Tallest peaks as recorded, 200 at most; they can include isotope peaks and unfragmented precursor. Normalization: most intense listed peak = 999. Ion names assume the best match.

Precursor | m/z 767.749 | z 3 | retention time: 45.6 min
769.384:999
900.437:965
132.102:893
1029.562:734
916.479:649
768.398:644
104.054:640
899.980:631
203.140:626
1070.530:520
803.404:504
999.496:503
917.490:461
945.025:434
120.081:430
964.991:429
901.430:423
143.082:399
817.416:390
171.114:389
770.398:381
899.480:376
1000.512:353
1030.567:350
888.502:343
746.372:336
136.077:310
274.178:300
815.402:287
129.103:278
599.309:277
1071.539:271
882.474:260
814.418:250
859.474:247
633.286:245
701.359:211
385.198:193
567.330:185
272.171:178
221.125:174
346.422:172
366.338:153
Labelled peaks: y1 = 132.102, b10 = 1029.562, b9 = 916.479, M immonium = 104.054, b18 2+ isotope = 899.980, y2 = 203.140, b8 = 803.404, b9 isotope = 917.490, F immonium = 120.081, b19 2+ = 964.991, internal AA = 143.082, b2 = 171.114, b18 2+ = 899.480, y20-H2O 2+ = 1000.512, b10 isotope = 1030.567, b7 = 746.372, y3 = 274.178, b6 = 599.309
Candidate sequences:
1) VAIGEEFGLLPGEKATGQMVAAL (prob. 99%)
Elemental formula: C103H169N25O32S | Share of listed intensity explained: 49% | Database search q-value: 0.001 | Neutral mass: 2300.225 Da | Order not shown by the fragments: V1-A2, I3-E6, P11-Q18

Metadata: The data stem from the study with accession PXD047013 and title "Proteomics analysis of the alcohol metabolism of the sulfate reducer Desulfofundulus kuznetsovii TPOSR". The sample comes from Desulfofundulus sp. TPOSR. Recorded for this sample: strain: TPOSR (DSM 110707); genome: GCF_011393055.1; material: cells; time: mid-exponential phase. Protease for the digest: trypsin. How were the spectra acquired? On Orbitrap Exploris 480, using HCD.